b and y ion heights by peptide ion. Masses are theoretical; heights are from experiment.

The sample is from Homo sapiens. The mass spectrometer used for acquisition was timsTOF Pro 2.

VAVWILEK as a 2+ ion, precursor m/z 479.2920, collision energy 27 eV
270.181 13 b3
276.155 22 y2
389.239 28 y3
456.261 13 b4
502.324 38 y4
569.345 8 b5
682.429 6 b6
688.403 100 y5
787.471 62 y6
858.508 61 y7

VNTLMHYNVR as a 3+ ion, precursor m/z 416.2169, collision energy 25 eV
388.230 16 y3
410.200 32 y6^2+
466.742 45 y7^2+
517.266 43 y8^2+
551.294 18 y4
574.287 50 y9^2+
688.353 100 y5
819.393 25 y6
859.413 14 b7
932.477 14 y7
973.456 22 b8

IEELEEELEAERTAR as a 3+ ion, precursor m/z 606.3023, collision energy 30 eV
243.134 9 b2
316.677 30 y5^2+
372.177 27 b3
416.717 23 y7^2+
485.261 10 b4
537.781 36 y9^2+
602.302 54 y10^2+
614.303 14 b5
632.347 11 y5
666.823 48 y11^2+
703.385 12 y6
723.365 62 y12^2+
743.346 3 b6
786.375 6 b13^2+
787.886 80 y13^2+
852.408 100 y14^2+
872.388 6 b7
945.511 10 y8
1114.515 11 b9

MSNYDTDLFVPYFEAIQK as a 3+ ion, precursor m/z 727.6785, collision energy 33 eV
333.123 9 b3
388.255 6 y3
449.737 13 y7^2+
459.293 12 y4
496.186 10 b4
498.263 79 y8^2+
547.798 14 y9^2+
588.335 7 y5
611.213 22 b5
621.332 8 y10^2+
712.261 4 b6
735.387 5 y12^2+
735.404 13 y6
827.288 18 b7
898.467 12 y7
940.372 23 b8
995.520 100 y8
1087.440 10 b9
1094.588 5 y9
1186.509 9 b10
1241.656 3 y10

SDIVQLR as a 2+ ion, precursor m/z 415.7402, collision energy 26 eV
203.066 35 b2
288.203 4 y2
316.150 36 b3
415.219 22 b4
416.262 86 y3
515.330 100 y4
543.277 9 b5
628.414 82 y5
743.441 18 y6

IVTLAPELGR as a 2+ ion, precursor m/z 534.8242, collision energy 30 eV
213.160 12 b2
232.140 12 y2
314.207 11 b3
345.224 15 y3
427.292 17 b4
474.267 16 y4
498.329 10 b5
571.320 41 y5
642.357 80 y6
755.441 13 y7
856.489 100 y8
955.557 10 y9

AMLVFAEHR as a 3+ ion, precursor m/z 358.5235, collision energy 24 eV
312.178 38 y2
316.169 60 b3
441.220 41 y3
512.258 46 y4
659.326 100 y5
758.394 33 y6
871.478 46 y7

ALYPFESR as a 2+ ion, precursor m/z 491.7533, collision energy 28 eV
262.151 7 y2
348.192 14 b3
391.194 10 y3
538.262 39 y4
635.315 100 y5
798.378 68 y6
911.462 6 y7

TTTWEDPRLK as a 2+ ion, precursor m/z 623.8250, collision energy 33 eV
490.230 23 b4
513.351 100 y4
619.272 27 b5
628.378 34 y5
734.299 3 b6
757.420 35 y6
943.500 19 y7
987.453 3 b8
1044.547 24 y8
1100.537 13 b9
1145.595 3 y9

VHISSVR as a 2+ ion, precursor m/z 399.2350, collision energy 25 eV
350.219 15 b3
361.219 17 y3
437.251 23 b4
448.251 100 y4
524.283 11 b5
561.336 73 y5
698.394 20 y6

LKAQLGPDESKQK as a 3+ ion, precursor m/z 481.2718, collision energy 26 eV
412.237 21 b8^2+
416.214 46 y7^2+
441.282 36 b4
444.725 87 y8^2+
490.298 68 y4
501.267 19 y9^2+
554.366 41 b5
584.322 48 b11^2+
600.815 100 y11^2+
611.388 67 b6
619.341 25 y5
648.351 10 b12^2+
664.862 75 y12^2+
734.368 39 y6
823.467 65 b8
831.421 55 y7
888.442 65 y8
952.510 54 b9
1001.526 36 y9
1167.637 27 b11
1200.622 9 y11

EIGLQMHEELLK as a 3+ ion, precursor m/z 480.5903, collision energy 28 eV
260.197 6 y2
373.281 24 y3
384.716 37 y6^2+
450.236 41 y7^2+
502.324 21 y4
514.266 94 y8^2+
599.318 100 y10^2+
631.366 59 y5
655.860 60 y11^2+
768.425 66 y6
899.466 40 y7
938.440 36 b8
1027.524 36 y8